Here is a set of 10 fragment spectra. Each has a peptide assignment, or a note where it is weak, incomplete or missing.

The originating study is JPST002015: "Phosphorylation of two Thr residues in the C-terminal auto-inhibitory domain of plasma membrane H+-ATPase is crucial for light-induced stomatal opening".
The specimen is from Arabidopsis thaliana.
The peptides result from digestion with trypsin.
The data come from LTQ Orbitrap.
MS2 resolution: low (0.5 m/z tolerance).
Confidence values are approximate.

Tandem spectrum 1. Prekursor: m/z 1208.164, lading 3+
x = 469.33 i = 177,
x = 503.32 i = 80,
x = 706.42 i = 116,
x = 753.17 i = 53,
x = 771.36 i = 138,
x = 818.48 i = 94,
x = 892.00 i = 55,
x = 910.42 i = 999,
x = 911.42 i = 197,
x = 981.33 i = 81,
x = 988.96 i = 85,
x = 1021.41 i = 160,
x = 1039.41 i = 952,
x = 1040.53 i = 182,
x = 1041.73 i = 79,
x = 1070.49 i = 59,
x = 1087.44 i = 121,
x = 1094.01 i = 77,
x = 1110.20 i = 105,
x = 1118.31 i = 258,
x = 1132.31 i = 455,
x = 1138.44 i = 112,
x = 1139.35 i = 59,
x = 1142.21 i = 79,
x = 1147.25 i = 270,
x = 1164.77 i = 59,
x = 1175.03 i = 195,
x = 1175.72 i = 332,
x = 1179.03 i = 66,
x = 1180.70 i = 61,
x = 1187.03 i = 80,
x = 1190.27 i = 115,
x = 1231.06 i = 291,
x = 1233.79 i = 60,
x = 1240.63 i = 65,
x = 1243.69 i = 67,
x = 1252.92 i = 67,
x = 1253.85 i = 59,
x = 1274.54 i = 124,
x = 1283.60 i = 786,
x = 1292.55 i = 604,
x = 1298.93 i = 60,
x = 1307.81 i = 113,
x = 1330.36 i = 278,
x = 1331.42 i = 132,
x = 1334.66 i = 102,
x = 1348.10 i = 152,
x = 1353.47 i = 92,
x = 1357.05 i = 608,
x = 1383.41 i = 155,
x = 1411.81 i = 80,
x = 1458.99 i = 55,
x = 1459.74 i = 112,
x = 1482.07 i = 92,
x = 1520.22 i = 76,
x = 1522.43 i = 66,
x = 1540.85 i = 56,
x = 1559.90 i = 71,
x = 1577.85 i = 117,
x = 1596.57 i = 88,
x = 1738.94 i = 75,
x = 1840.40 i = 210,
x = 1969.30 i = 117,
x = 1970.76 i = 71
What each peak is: 469.33 (y4), 706.42 (y13++), 818.48 (y15-H2O++), 892.00 (y16++), 910.42 (y8), 911.42 (y8 isotope), 1021.41 (y9-H2O), 1039.41 (y9), 1040.53 (y9 isotope), 1118.31 (b9), 1138.44 (y10), 1139.35 (y10 isotope), 1147.25 (y20++ or y21-H3PO4++), 1175.72 (parent-H3PO4+++), 1233.79 (b21-H2O++), 1243.69 (b22-H3PO4++), 1252.92 (y22++), 1283.60 (b22-H2O++), 1292.55 (b22++), 1307.81 (b23-H3PO4++), 1330.36 (b11), 1331.42 (b11 isotope), 1348.10 (b23-H2O++), 1357.05 (b23++), 1522.43 (y14-H2O), 1577.85 (b27++), 1738.94 (b30++), 1840.40 (b15)
Match: VEEEEEEDEIVES[+79.9663]DVELEGDTVEPDNDPPQK
Probability: 90%
Not ruled out: nothing close
Calculated monoisotopic mass: 3621.4778 Da

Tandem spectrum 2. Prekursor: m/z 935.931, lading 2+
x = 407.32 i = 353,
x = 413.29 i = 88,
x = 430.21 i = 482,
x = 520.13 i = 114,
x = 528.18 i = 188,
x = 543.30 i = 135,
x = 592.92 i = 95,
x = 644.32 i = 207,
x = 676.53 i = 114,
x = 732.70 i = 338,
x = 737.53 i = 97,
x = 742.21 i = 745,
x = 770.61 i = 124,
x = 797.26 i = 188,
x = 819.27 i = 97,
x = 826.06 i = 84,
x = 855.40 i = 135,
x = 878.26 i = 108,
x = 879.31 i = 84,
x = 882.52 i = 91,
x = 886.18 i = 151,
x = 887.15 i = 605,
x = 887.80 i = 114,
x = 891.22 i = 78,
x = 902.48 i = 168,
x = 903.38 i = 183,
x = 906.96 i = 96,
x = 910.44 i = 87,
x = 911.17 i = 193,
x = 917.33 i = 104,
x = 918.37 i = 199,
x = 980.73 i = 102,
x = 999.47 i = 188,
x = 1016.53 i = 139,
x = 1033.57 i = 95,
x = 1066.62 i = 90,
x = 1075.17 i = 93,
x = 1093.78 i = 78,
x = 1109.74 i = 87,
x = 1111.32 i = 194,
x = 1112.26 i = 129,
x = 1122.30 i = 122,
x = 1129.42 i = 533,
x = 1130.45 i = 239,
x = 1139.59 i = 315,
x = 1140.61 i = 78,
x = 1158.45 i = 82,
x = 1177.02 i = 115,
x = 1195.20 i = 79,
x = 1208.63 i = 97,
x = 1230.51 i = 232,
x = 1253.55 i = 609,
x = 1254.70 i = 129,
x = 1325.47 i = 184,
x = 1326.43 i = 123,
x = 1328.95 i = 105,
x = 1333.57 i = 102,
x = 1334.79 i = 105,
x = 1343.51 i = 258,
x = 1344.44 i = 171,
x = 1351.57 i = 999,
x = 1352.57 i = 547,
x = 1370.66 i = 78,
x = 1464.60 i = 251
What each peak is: 407.32 (b3), 430.21 (y4-H3PO4), 520.13 (b4), 528.18 (y4), 543.30 (y5-H3PO4), 644.32 (y6-H3PO4), 676.53 (y12++), 732.70 (y13++), 742.21 (y6), 797.26 (y14++), 855.40 (y7), 887.15 (parent-H3PO4++), 917.33 (b8), 999.47 (b9-NH3), 1016.53 (b9), 1129.42 (b10), 1130.45 (b10 isotope), 1139.59 (y10), 1140.61 (y10 isotope), 1230.51 (b11), 1253.55 (y12-H3PO4), 1325.47 (b12-H2O), 1326.43 (b12-H2O isotope), 1333.57 (y12-H2O), 1343.51 (b12), 1344.44 (b12 isotope), 1351.57 (y12), 1352.57 (y12 isotope), 1464.60 (y13)
Match: NYELPDGQVITIGS[+79.9663]ER
Probability: 99%
Not ruled out: nothing close
Calculated monoisotopic mass: 1869.8510 Da

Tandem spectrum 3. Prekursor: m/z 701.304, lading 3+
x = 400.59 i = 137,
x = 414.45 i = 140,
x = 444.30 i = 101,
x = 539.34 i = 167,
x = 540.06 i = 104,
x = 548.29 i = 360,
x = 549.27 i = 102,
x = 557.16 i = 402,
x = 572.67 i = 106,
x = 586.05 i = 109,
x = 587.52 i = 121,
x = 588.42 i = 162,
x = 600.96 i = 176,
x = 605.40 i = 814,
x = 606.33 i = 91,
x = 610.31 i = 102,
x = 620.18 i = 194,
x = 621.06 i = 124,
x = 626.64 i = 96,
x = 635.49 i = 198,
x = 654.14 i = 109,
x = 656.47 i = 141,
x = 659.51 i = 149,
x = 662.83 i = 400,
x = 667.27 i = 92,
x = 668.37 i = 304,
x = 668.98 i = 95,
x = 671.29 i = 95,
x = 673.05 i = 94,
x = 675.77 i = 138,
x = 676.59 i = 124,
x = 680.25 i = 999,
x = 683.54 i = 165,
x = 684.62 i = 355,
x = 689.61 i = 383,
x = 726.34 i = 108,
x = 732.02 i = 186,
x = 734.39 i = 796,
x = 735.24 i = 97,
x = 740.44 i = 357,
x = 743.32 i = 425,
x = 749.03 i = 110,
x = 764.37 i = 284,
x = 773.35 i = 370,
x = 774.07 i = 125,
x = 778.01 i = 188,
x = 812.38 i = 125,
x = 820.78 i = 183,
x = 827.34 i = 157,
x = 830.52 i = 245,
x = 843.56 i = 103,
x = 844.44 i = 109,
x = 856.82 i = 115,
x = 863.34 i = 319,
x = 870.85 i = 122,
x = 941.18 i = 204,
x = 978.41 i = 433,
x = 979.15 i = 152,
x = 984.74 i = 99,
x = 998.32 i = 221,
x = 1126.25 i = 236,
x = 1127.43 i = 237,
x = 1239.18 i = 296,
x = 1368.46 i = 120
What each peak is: 444.30 (b4), 539.34 (b5-H2O), 548.29 (y5), 549.27 (y5 isotope), 557.16 (b5), 605.40 (y6), 606.33 (y6 isotope), 620.18 (b10++), 668.37 (parent-H3PO4+++), 675.77 (b11-H2O++), 680.25 (y12++), 684.62 (b11++), 726.34 (b6-NH3), 734.39 (y7), 735.24 (y7 isotope), 740.44 (b12-H2O++), 743.32 (b6), 773.35 (y13++), 778.01 (b13++), 827.34 (b7-NH3), 844.44 (b7), 863.34 (y8), 870.85 (b15++), 978.41 (b17++), 1126.25 (b9), 1368.46 (b11)
Match: DNLTLWTS[+79.9663]DLEEGGEQSK
Probability: 90%
Not ruled out: DNLTLWT[+79.9663]SDLEEGGEQSK, 10%
Same sequence; the site is what is uncertain.
Calculated monoisotopic mass: 2100.8889 Da

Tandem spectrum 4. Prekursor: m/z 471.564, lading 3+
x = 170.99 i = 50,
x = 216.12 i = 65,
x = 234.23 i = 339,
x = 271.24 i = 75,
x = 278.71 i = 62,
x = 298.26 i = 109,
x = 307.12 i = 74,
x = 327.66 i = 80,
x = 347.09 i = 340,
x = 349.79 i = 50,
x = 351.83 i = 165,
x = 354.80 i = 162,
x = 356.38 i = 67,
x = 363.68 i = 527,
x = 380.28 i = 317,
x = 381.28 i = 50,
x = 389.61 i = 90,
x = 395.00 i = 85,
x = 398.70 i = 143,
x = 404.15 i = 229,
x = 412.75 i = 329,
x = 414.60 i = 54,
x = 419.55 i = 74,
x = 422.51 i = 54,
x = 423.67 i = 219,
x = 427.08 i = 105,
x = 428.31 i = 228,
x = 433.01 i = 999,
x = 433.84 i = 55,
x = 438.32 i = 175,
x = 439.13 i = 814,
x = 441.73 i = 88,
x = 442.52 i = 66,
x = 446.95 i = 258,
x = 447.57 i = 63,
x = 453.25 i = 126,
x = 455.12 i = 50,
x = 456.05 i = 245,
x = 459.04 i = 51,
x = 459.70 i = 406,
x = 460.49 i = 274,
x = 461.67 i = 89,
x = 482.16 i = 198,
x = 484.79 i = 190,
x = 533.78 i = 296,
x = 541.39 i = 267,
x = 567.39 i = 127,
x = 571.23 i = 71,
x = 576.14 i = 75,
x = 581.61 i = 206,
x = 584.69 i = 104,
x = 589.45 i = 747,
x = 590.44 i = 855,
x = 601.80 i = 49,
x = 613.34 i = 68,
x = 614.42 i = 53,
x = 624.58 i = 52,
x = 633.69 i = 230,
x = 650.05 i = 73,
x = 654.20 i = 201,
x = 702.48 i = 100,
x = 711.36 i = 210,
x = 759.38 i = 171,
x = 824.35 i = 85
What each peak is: 170.99 (b3-H3PO4++), 234.23 (y2), 271.24 (b2), 278.71 (b5-H3PO4++), 307.12 (b6-H3PO4++), 327.66 (b5++), 347.09 (y3), 351.83 (y6++), 356.38 (b6++), 363.68 (b7-H3PO4++), 380.28 (y7++), 412.75 (b7++), 428.31 (b8-H3PO4++), 438.32 (b3), 439.13 (parent-H3PO4+++), 484.79 (b9-H3PO4++), 533.78 (b9++), 541.39 (b10-H3PO4++), 567.39 (b4), 589.45 (y5), 590.44 (b10++), 613.34 (b6-H3PO4), 654.20 (b5), 702.48 (y6), 711.36 (b6), 759.38 (y7), 824.35 (b7)
Match: RNS[+79.9663]ESGLELLSK
Probability: 98%
Not ruled out: nothing close
Calculated monoisotopic mass: 1411.6708 Da

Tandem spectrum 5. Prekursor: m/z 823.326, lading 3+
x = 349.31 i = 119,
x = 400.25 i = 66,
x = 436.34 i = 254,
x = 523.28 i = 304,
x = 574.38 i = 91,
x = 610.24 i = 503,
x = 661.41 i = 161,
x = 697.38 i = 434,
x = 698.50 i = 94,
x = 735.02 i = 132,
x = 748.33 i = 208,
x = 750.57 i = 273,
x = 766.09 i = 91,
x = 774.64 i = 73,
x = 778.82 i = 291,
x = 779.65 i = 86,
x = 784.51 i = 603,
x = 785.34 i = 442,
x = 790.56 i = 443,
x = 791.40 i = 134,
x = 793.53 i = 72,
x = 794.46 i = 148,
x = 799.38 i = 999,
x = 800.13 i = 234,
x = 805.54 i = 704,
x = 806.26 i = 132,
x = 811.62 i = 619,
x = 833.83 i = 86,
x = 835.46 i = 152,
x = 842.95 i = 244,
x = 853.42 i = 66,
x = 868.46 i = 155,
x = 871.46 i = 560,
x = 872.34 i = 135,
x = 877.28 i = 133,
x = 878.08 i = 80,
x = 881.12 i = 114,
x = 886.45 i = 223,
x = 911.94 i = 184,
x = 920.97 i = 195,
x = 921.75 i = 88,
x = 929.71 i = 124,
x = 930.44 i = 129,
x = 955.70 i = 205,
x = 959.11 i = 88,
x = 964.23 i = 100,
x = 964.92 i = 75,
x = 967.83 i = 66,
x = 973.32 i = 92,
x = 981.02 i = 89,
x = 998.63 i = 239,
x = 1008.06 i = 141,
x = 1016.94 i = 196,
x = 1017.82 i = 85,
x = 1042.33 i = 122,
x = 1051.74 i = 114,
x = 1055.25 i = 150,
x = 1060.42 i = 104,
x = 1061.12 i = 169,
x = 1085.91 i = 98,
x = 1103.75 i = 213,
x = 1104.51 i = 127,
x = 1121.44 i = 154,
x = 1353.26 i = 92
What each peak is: 349.31 (y3), 436.34 (y4), 523.28 (y5), 610.24 (y6), 697.38 (y7), 698.50 (y7 isotope), 735.02 (b12++), 748.33 (y20+++), 750.57 (b13-H3PO4++), 784.51 (y8), 799.38 (b13++), 842.95 (b14++), 853.42 (y9-H2O), 871.46 (y9), 872.34 (y9 isotope), 881.12 (b16-H3PO4++), 886.45 (b15++), 920.97 (b16-H2O++), 967.83 (b18-H3PO4++), 973.32 (b17++), 998.63 (y18++), 1008.06 (b18-H2O++), 1016.94 (b18++), 1055.25 (b20-H3PO4++), 1060.42 (b19++), 1121.44 (y20++)
Match: IIMDPEKS[+79.9663]EDDDESSSSSSSSR
Probability: 99%
Not ruled out: nothing close
Calculated monoisotopic mass: 2466.9582 Da

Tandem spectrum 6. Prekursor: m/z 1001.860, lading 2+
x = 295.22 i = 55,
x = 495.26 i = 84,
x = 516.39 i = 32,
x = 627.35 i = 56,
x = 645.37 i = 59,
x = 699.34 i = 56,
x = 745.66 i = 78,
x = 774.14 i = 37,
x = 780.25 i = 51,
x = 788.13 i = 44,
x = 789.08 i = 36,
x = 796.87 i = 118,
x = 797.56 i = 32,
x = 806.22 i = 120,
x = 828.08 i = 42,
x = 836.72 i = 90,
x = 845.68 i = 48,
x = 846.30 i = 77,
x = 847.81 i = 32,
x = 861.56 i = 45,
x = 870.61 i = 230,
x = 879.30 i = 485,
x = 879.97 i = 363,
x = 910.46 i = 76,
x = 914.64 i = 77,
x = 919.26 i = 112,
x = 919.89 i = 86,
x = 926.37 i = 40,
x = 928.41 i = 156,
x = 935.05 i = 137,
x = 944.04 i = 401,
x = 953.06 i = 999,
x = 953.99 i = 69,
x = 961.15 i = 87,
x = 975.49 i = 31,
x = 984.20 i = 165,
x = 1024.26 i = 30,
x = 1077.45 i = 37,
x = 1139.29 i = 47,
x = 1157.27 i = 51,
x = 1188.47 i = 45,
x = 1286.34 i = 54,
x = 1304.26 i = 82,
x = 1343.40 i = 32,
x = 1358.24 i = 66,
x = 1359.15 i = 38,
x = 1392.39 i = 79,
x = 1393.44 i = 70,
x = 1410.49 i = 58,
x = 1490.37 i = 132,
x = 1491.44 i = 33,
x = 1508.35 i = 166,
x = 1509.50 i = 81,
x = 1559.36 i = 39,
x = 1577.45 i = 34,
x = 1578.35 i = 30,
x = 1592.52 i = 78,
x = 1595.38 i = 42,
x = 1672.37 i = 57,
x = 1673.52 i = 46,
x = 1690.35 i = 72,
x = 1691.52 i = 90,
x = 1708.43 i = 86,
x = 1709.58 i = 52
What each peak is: 495.26 (y4), 699.34 (y6), 806.22 (b14-H3PO4++), 846.30 (y7), 879.30 (b15-H3PO4++), 919.26 (b15-H2O++), 928.41 (b15++ or y15-H2O++), 944.04 (b8-H3PO4), 953.06 (parent-H3PO4++), 961.15 (y8), 1024.26 (b8-H2O), 1139.29 (b9-H2O), 1157.27 (b9), 1286.34 (b10-H2O), 1304.26 (b10), 1343.40 (b11-H2O), 1358.24 (y11), 1359.15 (y11 isotope), 1410.49 (b12-H3PO4), 1490.37 (b12-H2O), 1508.35 (b12), 1509.50 (b12 isotope), 1577.45 (b13-H2O), 1595.38 (b13), 1691.52 (b14-NH3), 1708.43 (b14), 1709.58 (b14 isotope)
Match: EEKEES[+79.9663]DDDM[+15.9949]GFSLFE
Probability: 99%
Not ruled out: nothing close
Calculated monoisotopic mass: 2001.7075 Da

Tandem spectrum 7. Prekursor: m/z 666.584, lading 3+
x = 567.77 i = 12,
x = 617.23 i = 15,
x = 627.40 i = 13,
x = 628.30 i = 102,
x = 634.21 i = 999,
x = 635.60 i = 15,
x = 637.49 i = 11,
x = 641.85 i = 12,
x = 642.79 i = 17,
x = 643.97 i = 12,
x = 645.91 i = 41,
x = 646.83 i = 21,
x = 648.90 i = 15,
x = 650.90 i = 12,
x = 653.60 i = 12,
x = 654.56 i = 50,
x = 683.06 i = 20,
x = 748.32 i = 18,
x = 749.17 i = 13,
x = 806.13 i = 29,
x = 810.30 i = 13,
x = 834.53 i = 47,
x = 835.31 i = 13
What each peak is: 806.13 (y17++), 834.53 (y18++)
Match: S[+79.9663]YGDMTEMGGGGGGGGRDEK
Probability: 75%
Not ruled out: SY[+79.9663]GDMTEMGGGGGGGGRDEK, 15%
Same sequence; the site is what is uncertain.

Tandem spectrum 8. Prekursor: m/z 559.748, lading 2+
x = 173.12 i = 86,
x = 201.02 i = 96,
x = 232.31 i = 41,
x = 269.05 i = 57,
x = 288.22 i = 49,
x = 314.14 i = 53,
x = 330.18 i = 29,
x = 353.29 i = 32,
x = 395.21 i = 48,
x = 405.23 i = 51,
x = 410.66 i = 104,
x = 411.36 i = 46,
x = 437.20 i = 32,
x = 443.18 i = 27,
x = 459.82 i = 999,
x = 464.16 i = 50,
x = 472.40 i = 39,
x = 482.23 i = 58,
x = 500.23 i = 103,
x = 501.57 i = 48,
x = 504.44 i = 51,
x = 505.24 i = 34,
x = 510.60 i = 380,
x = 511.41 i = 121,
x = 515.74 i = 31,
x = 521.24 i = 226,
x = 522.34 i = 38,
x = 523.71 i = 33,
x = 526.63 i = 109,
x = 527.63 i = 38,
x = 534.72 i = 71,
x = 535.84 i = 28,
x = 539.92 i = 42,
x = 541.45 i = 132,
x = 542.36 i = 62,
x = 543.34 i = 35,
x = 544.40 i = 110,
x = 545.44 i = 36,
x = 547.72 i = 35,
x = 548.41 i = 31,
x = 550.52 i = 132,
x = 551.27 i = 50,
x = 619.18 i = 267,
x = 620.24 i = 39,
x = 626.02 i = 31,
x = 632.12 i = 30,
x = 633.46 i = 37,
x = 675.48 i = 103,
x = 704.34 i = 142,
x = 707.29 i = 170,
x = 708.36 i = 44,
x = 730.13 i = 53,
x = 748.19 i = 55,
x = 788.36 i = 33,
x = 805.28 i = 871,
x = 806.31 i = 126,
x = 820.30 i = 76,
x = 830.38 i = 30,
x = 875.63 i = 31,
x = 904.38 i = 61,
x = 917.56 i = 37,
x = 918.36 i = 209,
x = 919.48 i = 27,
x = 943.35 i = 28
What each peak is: 173.12 (a2), 201.02 (b2), 314.14 (b3), 395.21 (y3), 410.66 (y8-H3PO4++), 459.82 (y8++), 464.16 (y4-H3PO4), 482.23 (b5-H2O), 500.23 (b5), 510.60 (parent-H3PO4++), 521.24 (y5-H3PO4), 522.34 (y5-H3PO4 isotope), 550.52 (parent-H2O++), 619.18 (y5), 620.24 (y5 isotope), 707.29 (y7-H3PO4), 708.36 (y7-H3PO4 isotope), 730.13 (y6-H2O), 748.19 (y6), 805.28 (y7), 806.31 (y7 isotope), 820.30 (y8-H3PO4), 918.36 (y8), 919.48 (y8 isotope)
Match: SLIGEGS[+79.9663]YGR
Probability: 99%
Not ruled out: nothing close
Calculated monoisotopic mass: 1117.4805 Da

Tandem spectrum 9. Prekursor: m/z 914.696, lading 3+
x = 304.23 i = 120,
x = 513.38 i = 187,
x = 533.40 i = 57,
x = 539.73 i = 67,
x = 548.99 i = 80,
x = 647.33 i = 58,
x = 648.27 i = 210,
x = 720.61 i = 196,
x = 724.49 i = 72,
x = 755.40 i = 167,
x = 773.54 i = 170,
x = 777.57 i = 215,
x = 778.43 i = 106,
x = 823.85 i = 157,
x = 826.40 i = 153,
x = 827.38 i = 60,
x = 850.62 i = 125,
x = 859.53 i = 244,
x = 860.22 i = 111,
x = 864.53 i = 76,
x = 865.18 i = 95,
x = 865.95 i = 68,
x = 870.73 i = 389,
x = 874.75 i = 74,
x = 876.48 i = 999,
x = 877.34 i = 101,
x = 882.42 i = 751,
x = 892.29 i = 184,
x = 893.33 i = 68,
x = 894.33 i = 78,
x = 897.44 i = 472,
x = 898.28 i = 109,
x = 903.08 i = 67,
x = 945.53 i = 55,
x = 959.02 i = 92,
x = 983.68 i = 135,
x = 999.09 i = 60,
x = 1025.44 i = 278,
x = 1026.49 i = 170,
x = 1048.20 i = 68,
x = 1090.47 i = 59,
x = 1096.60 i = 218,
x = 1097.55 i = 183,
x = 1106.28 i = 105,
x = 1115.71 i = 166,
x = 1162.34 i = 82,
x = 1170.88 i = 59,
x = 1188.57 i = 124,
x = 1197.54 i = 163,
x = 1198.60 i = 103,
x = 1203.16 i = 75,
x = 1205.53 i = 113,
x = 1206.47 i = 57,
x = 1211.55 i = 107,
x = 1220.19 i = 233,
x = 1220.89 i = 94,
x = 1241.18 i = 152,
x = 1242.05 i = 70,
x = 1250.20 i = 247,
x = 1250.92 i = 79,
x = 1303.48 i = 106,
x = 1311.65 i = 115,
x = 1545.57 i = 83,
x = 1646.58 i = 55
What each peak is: 304.23 (y2), 513.38 (b10++ or b5), 533.40 (y4), 548.99 (b11++), 647.33 (b13-H2O++), 648.27 (y5), 720.61 (b14++), 724.49 (y12-H3PO4++), 755.40 (b7), 773.54 (y12++), 823.85 (y13++), 826.40 (b8), 827.38 (b8 isotope), 859.53 (y14++), 882.42 (parent-H3PO4+++), 892.29 (y7), 893.33 (y7 isotope), 897.44 (b9), 898.28 (b9 isotope), 945.53 (y17-H3PO4++), 959.02 (y16++), 983.68 (b18++), 999.09 (b19-H3PO4++), 1025.44 (b10), 1026.49 (b10 isotope), 1048.20 (b19++), 1090.47 (y9-H3PO4), 1096.60 (b11 or b20-H2O++), 1115.71 (y19++), 1162.34 (b21++), 1170.88 (b22-H3PO4++), 1197.54 (b12), 1198.60 (b12 isotope), 1220.19 (b22++), 1241.18 (y22-H2O++), 1250.20 (y22++), 1303.48 (y10), 1311.65 (b13), 1545.57 (y12), 1646.58 (y13)
Match: SRPGDLEAAQATNQDS[+79.9663]EDEDNDER
Probability: 99%
Not ruled out: nothing close
Calculated monoisotopic mass: 2741.0686 Da

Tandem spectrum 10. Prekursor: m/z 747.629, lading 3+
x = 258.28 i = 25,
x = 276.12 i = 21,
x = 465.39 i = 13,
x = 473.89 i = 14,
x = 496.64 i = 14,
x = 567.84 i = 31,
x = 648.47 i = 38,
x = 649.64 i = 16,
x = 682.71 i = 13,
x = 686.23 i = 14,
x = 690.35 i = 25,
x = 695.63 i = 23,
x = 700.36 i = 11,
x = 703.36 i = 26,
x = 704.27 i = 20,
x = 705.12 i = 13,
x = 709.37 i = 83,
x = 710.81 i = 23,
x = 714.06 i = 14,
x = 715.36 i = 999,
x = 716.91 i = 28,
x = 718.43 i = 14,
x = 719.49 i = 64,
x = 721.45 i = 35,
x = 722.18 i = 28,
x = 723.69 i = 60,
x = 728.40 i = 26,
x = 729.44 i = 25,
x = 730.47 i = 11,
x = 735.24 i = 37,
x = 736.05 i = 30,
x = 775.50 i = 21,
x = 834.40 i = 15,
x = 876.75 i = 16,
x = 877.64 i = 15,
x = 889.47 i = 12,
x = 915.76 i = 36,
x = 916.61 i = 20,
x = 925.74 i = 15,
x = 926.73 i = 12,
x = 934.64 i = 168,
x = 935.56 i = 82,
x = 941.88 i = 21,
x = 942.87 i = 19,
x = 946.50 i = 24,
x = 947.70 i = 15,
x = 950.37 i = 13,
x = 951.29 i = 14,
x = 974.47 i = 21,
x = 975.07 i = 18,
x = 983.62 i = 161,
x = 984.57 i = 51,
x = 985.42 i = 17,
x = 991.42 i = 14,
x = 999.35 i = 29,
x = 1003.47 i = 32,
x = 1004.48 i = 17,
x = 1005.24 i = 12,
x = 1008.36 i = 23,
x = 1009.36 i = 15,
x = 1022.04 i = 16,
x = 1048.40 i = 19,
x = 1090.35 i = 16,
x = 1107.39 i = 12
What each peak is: 258.28 (y2-H2O), 276.12 (y2), 567.84 (y13++), 715.36 (parent-H3PO4+++), 775.50 (y8), 915.76 (y19++), 934.64 (b20-H3PO4++), 946.50 (y11), 947.70 (y11 isotope), 974.47 (b20-H2O++), 983.62 (b20++), 1003.47 (y12), 1004.48 (y12 isotope)
Match: SRS[+79.9663]YGDMTEMGGGGGGGGRDEK
Probability: 80%
Not ruled out: S[+79.9663]RSYGDMTEMGGGGGGGGRDEK, 15%
Same sequence; the site is what is uncertain.